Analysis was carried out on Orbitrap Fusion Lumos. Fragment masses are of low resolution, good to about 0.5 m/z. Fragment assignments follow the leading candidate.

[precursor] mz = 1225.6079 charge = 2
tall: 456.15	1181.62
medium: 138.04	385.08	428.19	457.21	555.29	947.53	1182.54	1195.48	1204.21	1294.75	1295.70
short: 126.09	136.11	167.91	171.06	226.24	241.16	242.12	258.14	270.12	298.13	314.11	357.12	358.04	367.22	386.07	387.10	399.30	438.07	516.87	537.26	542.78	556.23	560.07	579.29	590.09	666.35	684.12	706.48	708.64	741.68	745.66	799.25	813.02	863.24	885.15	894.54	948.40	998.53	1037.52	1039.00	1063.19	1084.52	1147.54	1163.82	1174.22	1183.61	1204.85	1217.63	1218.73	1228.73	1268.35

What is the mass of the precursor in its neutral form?
M = (m/z − 1.00728) × 2 = 2449.201 Da.

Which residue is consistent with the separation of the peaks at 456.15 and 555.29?
A difference of 99.14 is observed; it matches valine (V), residue mass 99.07.

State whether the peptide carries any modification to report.
Yes, it bears cyclisation to pyroglutamate on the N-terminus.

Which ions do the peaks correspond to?
- y9, 947.53
- y10 +H, 1084.52
- y11 +P, 1181.62
- y12 +L, 1294.75
- b3 +(pyro)-QSD, 314.11
- b4 +A, 385.08
- b5 +A, 456.15
- b6 +V, 555.29
- y2-H2O, 270.12
- b4-H2O, 367.22
- b5-H2O, 438.07
- b6-H2O, 537.26
- b7-H2O, 666.35
- a2, 171.06
- a4, 357.12
- a5, 428.19
- b4 13C, 386.07
- b5 13C, 457.21
- b6 13C, 556.23
- y11 13C, 1182.54
- y12 13C, 1295.70

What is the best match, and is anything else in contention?
(pyro)-QSDAAVEEETILPHSSSVAEVLR
Estimated probability: 0.99

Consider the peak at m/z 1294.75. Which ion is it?
It is y12 at m/z 1294.75: the last 12 residues (LPHSSSVAEVLR), charge 1+.

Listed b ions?
b3, b4, b5 and b6.